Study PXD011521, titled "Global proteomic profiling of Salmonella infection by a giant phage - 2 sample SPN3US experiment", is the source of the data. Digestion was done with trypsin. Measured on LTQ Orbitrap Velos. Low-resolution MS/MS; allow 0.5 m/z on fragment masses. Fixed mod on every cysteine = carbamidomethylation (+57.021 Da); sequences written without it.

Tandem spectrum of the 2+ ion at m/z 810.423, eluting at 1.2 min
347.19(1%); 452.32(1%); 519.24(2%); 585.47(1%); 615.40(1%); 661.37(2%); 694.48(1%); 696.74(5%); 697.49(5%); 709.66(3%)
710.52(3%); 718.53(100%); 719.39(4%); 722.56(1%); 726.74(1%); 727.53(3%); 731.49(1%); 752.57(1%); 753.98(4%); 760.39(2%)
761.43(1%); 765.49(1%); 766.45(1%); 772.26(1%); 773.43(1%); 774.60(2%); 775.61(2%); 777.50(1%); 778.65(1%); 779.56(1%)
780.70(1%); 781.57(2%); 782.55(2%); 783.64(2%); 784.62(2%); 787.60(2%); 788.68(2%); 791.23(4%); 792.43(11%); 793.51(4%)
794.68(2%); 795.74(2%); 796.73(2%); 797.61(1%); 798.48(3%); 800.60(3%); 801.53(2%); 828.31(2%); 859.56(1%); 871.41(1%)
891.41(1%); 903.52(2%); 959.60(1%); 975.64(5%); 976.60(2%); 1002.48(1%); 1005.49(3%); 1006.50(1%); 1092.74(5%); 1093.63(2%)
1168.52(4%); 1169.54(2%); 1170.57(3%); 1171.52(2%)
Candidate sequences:
* IAPGLYNVMNSIAEK	near certain, 99%
Modified residues: none
Formula: C72H118N18O22S
Calculated mass: 1618.8389 Da
Matched intensity: 55%
Bonds covered: 5 of 14
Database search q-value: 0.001
Observed mass: 1618.831 Da
Order taken from the database: P3-L5, N7-V8, M9-K15
Fragment assignments: 718.53 -> y13^2, 792.43 -> y7, 793.51 -> y7 isotope, 753.98 -> y14^2, 1168.52 -> y10, 1005.49 -> y9, 800.60 -> a8, 1169.54 -> y10 isotope, 1006.50 -> y9 isotope